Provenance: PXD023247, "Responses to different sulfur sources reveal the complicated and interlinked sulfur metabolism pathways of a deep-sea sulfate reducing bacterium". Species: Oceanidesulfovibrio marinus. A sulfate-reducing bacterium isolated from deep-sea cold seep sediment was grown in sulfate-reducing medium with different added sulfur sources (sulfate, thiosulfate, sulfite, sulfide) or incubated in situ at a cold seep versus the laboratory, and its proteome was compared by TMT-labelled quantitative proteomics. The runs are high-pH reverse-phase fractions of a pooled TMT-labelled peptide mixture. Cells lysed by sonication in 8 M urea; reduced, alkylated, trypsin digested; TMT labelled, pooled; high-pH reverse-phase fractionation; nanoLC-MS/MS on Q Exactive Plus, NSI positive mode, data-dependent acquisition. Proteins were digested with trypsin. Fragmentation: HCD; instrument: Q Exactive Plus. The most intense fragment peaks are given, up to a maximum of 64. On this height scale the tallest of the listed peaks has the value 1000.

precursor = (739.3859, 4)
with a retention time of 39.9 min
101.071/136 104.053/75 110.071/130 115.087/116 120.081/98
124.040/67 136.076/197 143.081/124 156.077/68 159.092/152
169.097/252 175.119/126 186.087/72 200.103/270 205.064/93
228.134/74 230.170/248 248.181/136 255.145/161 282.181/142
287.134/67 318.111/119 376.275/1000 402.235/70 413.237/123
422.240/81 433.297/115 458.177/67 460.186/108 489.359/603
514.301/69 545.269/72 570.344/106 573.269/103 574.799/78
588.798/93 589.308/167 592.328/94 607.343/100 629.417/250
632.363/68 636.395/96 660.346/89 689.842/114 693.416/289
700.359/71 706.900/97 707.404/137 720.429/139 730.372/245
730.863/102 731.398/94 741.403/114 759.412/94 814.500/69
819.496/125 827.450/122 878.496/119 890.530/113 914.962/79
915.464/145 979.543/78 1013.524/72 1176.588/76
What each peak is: 101.071: immonium Q; 104.053: immonium M; 115.087: a2; 136.076: immonium Y; 143.081: b2; 159.092: immonium W; 200.103: b3; 230.170: intact tag; 287.134: int QTG; 318.111: int GME; 376.275: y1; 460.186: b5; 489.359: y2; 570.344: int PDK(tmt); 573.269: b6; 629.417: y4-CH4SO; 636.395: y3; 693.416: y4; 700.359: b11²⁺; 814.500: y6-CH4SO; 827.450: int PDK(tmt)QE; 878.496: y6; 915.464: b14-H2O²⁺; 979.543: y7; 1013.524: int PDK(tmt)QEW
Match: AAGMELPDK(tmt)QEWYVQTGQGM(ox)LK(tmt) (prob. 0.99)
PTMs: a TMT 6/10/11-plex tag on K9, oxidation on M20 and a TMT 6/10/11-plex tag on K22
Bonds covered: 11 of 21
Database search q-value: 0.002
Protein: Tungsten ABC transporter substrate-binding protein (DQK91_04890, A0A6P1ZKL6)
Position in protein: 157-178
Precursor neutral mass: 2953.514 Da
Residues the ladder does not order: M4-E5, P7-E11, W12-Q15, G17-Q18